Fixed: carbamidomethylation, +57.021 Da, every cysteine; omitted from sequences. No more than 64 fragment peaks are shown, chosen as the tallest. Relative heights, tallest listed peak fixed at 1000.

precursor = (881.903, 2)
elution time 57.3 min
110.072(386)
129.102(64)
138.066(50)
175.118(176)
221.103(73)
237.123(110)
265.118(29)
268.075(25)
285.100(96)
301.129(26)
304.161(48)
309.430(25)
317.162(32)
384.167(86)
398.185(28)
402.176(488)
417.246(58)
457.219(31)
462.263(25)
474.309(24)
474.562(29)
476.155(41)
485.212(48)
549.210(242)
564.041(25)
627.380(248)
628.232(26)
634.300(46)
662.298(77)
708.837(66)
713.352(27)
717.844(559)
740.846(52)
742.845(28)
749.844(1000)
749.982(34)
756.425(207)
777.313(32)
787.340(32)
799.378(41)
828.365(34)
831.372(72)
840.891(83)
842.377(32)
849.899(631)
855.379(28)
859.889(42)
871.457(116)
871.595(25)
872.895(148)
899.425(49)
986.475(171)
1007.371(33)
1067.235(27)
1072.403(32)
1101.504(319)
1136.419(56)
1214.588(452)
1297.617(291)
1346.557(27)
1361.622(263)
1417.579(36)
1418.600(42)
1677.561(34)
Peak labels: y1 175.118; y2 304.161; y3 417.246; y5 627.380; y6 756.425; y7 871.457; y8 986.475; y9 1101.504; y10 1214.588; y11 1361.622; y12++ 749.844; y13++ 831.372; b2 265.118; b3 402.176; b4 549.210; b5 662.298; b6 777.313; b8 1007.371; b9 1136.419; b11 1346.557; y11-CH4SO 1297.617; y12-CH4SO++ 717.844; y12-H2O++ 740.846; y13-CH4SO++ 799.378; b3-H2O 384.167; b4-CH4SO 485.212; a2 237.123; a5 634.300; parent-CH4SO++ 849.899; parent-H2O++ 872.895; int HM(ox) 285.100; int YH 301.129; int HM(ox)I 398.185; imm. H 110.072
Proposed peptide: TYHM(ox)IDDDEPILER
Assignment confidence: almost certain
Alternative assignments: none
Mods: oxidation on M4; Elemental formula: C75H115N19O28S; Calculated mass: 1761.7880 Da; Intensity explained: 86%; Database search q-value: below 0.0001; Neutral mass: 1761.791 Da; Residues whose order the peaks leave open: P10-I11

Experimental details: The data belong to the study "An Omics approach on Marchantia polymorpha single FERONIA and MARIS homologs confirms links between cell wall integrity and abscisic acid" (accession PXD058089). The sample originates from Marchantia polymorpha. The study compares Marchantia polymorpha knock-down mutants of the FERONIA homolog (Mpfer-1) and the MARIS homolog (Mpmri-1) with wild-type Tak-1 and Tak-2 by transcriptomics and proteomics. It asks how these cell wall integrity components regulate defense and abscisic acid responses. Sample conditions: run type: fraction series; material: thallus with rhizoids; pooled conditions: Tak-1, Tak-2, Mpfer-1, Mpmri-1; extract: strong cation exchange fractionation; fraction: SCX fraction 8. Protease for the digest: trypsin. Fragmentation: HCD; instrument: Q Exactive Plus.